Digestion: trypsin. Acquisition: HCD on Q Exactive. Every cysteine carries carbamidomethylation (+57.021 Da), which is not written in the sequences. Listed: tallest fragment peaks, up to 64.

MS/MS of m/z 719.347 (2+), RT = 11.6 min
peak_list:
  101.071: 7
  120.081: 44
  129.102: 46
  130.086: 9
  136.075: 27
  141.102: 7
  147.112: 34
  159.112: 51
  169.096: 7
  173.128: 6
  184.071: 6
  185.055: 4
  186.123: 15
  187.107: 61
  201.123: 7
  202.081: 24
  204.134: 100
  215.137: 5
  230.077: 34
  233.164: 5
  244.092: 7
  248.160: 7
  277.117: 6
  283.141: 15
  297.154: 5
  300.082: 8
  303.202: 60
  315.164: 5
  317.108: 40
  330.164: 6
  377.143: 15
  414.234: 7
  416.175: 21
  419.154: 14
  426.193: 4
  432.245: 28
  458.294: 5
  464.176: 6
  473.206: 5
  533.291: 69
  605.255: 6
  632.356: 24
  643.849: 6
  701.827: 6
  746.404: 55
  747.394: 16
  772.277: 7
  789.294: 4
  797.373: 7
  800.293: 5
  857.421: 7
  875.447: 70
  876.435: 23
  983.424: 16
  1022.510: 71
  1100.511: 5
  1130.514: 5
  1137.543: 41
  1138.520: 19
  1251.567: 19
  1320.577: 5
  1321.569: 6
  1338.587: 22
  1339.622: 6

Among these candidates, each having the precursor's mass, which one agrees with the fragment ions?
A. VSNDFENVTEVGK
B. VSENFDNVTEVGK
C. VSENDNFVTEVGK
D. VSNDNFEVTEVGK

A (VSNDFENVTEVGK). b and y ion matches: 13 for A, 9 for B, 8 for C and 11 for D.

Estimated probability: 0.99
Explained peaks:
147.11,y1
204.13,y2
303.20,y3
432.25,y4
533.29,y5
632.36,y6
746.40,y7
875.45,y8
1022.51,y9
1137.54,y10
1251.57,y11
187.11,b2
416.18,b4
129.10,y1-H2O
130.09,y1-NH3
186.12,y2-H2O
414.23,y4-H2O
857.42,y8-H2O
1321.57,y12-NH3
169.10,b2-H2O
283.14,b3-H2O
789.29,b7-NH3
159.11,a2
173.13,int. VT-CO
184.07,int. SN-H2O
201.12,int. VT
202.08,int. SN
230.08,int. ND
244.09,int. EN
277.12,int. FE
297.15,int. NVT-H2O
315.16,int. NVT
317.11,int. SND
330.16,int. VTE
377.14,int. NDF
464.18,int. SNDF
120.08,imm. F